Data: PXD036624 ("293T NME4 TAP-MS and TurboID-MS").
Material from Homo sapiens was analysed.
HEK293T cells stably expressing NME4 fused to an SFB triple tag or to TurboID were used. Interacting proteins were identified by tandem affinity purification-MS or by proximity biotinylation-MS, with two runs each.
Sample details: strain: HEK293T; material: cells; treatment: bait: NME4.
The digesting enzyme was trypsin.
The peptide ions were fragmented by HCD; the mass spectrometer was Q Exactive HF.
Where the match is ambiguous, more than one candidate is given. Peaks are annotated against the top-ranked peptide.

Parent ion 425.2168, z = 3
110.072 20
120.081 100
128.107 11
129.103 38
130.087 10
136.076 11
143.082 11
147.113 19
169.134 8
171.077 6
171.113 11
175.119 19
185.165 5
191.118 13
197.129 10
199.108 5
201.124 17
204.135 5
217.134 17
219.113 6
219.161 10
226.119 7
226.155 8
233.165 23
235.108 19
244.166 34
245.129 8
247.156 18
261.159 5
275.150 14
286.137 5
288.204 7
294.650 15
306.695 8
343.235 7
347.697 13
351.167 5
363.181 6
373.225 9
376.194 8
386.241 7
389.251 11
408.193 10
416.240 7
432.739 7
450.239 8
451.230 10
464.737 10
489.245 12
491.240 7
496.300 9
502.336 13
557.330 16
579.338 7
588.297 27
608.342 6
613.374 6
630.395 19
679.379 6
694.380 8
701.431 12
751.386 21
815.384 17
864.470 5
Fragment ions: 175.119 -> y1, 288.204 -> y2, 496.300 -> y4, 815.384 -> y7, 408.193 -> y7++, 464.737 -> y8++, 199.108 -> b2, 579.338 -> y5-CH4SO, 751.386 -> y7-CH4SO, 376.194 -> y7-CH4SO++, 864.470 -> y8-CH4SO, 432.739 -> y8-CH4SO++, 171.113 -> a2, 110.072 -> imm. H, 120.081 -> imm. F
Top hit: TPFLGDM(+15.99)AHIR
Confidence: confident
Molecular formula: C56H88N16O16S | Matched intensity: 31% | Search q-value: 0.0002 | Organism: Homo sapiens | Observed mass: 1272.629 Da | Stretches of unproven order: T1-P2, G5-M7, A8-H9